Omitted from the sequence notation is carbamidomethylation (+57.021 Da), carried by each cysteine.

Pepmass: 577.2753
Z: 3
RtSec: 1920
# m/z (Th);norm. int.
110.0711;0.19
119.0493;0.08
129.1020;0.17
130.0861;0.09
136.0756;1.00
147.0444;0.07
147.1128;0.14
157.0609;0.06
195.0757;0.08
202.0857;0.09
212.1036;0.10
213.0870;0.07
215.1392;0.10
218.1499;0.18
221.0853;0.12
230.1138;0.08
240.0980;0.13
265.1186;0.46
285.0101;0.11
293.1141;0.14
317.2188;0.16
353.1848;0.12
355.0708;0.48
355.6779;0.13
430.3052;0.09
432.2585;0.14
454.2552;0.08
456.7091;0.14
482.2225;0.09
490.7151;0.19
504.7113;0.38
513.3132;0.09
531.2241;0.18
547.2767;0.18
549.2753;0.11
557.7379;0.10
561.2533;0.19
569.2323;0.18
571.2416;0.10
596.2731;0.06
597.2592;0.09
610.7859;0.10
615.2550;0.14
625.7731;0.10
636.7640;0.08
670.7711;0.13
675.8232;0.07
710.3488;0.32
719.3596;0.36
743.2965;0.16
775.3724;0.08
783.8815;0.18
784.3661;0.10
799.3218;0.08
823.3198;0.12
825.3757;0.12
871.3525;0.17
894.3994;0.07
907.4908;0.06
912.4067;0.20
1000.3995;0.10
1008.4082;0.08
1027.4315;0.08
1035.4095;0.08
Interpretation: YESGDRDPDQHIVAK
Posterior probability: 0.99
Explained intensity: 40%
Cleavages seen: 8 of 14
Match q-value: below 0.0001
Taxon: Mycobacterium tuberculosis
Order not shown by the fragments: S3-D7, P8-D9, Q10-H11
Peaks accounted for:
110.0711  immonium H
129.1020  y1-H2O
130.0861  y1-NH3
136.0756  immonium Y
147.1128  y1
218.1499  y2
265.1186  a2
293.1141  b2
317.2188  y3
430.3052  y4
454.2552  y8++
710.3488  y13-H2O++
719.3596  y13++
775.3724  y14-NH3++
783.8815  y14++
823.3198  b7
907.4908  y8
1035.4095  b9
Probably co-isolated: QEIENSDSDYDREK/3 at m/z 576.58, with y3 432.2585, y6 825.3757, y7 912.4067, y8 1027.4315

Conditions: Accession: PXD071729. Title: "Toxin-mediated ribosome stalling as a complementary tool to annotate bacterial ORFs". Sample: Mycobacterium tuberculosis H37Rv. Protein cleavage by trypsin. Data acquired on Orbitrap Eclipse.